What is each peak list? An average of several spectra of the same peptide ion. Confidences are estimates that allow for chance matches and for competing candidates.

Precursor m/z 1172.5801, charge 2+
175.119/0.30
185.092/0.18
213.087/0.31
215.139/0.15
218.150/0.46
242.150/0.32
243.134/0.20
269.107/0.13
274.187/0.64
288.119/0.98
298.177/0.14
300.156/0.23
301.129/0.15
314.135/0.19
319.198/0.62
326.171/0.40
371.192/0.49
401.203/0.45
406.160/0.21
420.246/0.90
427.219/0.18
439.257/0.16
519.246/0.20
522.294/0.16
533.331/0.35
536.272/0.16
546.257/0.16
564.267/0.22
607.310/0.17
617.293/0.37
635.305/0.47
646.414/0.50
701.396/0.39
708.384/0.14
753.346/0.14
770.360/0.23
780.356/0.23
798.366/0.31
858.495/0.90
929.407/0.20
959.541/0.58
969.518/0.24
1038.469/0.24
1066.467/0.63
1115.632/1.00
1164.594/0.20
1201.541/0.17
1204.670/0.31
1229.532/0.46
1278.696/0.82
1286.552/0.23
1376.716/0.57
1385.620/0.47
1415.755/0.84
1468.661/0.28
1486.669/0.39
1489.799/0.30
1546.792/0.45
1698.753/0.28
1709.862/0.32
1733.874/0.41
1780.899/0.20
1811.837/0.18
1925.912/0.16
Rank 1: TGELYAYMHYGVTPDLLTTAK, probability 0.99
Modified residues: none | Theoretical neutral mass: 2343.1457 Da | From protein: Succinylornithine transaminase (astC, P77581) | Protein positions: 232-252
Ion assignments: 185.092 = int. PD-CO | 213.087 = int. PD | 215.139 = int. LT | 218.150 = y2 | 243.134 = int. EL | 269.107 = int. MH | 288.119 = b3 | 298.177 = int. VTP | 300.156 = int. GEL | 301.129 = int. HY | 314.135 = int. TPD | 319.198 = y3 | 326.171 = int. PDL | 401.203 = b4 | 420.246 = y4 | 427.219 = int. TPDL | 439.257 = int. PDLL | 533.331 = y5 | 536.272 = a5 | 546.257 = b5-H2O | 564.267 = b5 | 607.310 = a6 | 617.293 = b6-H2O | 635.305 = b6 | 646.414 = y6 | 708.384 = y13^2 | 780.356 = b7-H2O | 798.366 = b7 | 858.495 = y8 | 929.407 = b8 | 959.541 = y9 | 1038.469 = a9 | 1066.467 = b9 | 1115.632 = y11 | 1201.541 = a10 | 1229.532 = b10 | 1278.696 = y12 | 1286.552 = b11 | 1385.620 = b12 | 1415.755 = y13 | 1468.661 = b13-H2O | 1486.669 = b13 | 1546.792 = y14 | 1698.753 = b15 | 1709.862 = y15 | 1780.899 = y16 | 1811.837 = b16

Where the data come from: The material is from Escherichia coli. Precursors were fragmented using HCD.